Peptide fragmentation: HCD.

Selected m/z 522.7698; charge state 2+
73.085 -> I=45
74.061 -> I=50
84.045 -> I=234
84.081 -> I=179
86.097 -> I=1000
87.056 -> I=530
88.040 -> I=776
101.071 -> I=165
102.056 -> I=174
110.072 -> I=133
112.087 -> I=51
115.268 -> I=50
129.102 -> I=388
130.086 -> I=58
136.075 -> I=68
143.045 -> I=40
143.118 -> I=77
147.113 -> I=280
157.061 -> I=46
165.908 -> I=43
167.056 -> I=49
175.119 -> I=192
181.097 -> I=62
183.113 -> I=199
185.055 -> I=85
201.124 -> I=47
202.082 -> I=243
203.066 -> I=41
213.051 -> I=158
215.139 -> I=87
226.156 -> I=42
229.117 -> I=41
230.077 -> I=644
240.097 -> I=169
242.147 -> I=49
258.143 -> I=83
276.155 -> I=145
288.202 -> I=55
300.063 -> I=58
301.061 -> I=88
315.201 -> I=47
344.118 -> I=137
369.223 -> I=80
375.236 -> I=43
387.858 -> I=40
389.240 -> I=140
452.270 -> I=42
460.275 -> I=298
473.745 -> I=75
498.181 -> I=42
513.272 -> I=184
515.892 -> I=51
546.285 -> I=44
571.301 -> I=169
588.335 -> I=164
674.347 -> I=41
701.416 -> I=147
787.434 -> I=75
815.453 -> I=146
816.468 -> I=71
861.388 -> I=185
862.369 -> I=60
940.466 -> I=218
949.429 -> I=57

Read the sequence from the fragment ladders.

Neutral precursor mass: 1043.525 Da, from m/z 522.7698 at charge 2+.

y series, read from the C-terminus, starting from water plus a proton (19.018):
y1 147.113: +128.095 = K
y2 276.155: +129.042 = E
y3 389.240: +113.085 = L/I
y4 460.275: +71.035 = A
y5 588.335: +128.060 = Q
y6 701.416: +113.081 = L/I
y7 815.453: +114.037 = N
From the final y ion to the whole peptide (MH+): 229.08 = a gap (could be D + N, in either order)

b ladder (N-terminus first), start = proton (1.007):
b2 230.077: +229.070 = a gap (could be D + N, in either order)
b3 344.118: +114.041 = N

These singly charged ions give only part of the sequence: [229.070]NLQALEK. Read L as L or I.

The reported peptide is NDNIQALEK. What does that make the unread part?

229.070: ND, 229.070 by calculation
Whole peptide: calculated 1043.525 Da, measured 1043.525.

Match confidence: near certain
Peak identities:
y1: 147.11
y2: 276.16
y3: 389.24
y4: 460.28
y5: 588.34
y6: 701.42
y7: 815.45
b2: 230.08
b3: 344.12
y1-H2O: 129.10
y1-NH3: 130.09
y2-H2O: 258.14
y5-NH3: 571.30
b2-NH3: 213.05
a1: 87.06
a2: 202.08
immonium E-H2O: 84.05
immonium K-NH3: 84.08
immonium L/I: 86.10
immonium D: 88.04
immonium Q: 101.07
immonium E: 102.06